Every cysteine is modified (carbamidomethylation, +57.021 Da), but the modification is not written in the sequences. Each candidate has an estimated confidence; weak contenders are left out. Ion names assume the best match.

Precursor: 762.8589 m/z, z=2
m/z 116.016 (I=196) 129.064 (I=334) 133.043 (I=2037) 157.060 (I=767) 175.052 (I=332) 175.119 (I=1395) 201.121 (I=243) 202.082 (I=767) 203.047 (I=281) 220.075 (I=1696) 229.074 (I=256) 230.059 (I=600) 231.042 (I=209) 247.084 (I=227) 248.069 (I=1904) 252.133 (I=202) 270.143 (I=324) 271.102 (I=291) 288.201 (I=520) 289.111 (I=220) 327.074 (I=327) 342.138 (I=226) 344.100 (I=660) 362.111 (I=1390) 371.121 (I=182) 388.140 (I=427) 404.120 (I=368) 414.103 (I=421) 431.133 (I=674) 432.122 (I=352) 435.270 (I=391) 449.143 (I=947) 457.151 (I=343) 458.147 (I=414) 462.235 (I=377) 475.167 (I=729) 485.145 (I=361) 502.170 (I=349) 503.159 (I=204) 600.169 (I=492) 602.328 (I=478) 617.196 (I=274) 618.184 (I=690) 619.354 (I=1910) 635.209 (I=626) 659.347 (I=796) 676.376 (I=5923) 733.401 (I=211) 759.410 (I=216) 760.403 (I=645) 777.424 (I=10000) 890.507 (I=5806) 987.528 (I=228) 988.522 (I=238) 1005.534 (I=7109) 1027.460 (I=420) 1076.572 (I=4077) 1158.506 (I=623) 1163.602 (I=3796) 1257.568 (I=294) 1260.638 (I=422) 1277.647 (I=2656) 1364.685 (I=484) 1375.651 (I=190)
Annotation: 133.043: a1 | 175.119: y1 | 202.082: internal SN | 220.075: a2 | 230.059: b2-H2O | 248.069: b2 | 271.102: internal SNS-H2O | 288.201: y2 | 289.111: internal SNS | 344.100: b3-H2O | 362.111: b3 | 431.133: b4-H2O | 432.122: b4-NH3 | 435.270: y3 | 449.143: b4 | 502.170: b5-H2O | 503.159: b5-NH3 | 602.328: y5-NH3 | 617.196: b6-H2O | 618.184: b6-NH3 | 619.354: y5 | 635.209: b6 | 659.347: y6-NH3 | 676.376: y6 | 759.410: y7-H2O | 760.403: y7-NH3 | 777.424: y7 | 890.507: y8 | 987.528: y9-H2O | 1005.534: y9 | 1076.572: y10 | 1163.602: y11 | 1277.647: y12 | 1364.685: y13
Top hit: CSNSADITGPSFIR, 50%; or CSNSADITGPSFLR, 50%
I/L variants: identical fragment masses.
Neutral mass: 1523.703 Da

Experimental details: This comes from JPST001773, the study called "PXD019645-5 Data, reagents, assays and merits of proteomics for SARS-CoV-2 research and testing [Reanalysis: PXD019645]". Proteins were digested with trypsin. The experiment used Orbitrap Fusion Lumos as its mass spectrometer.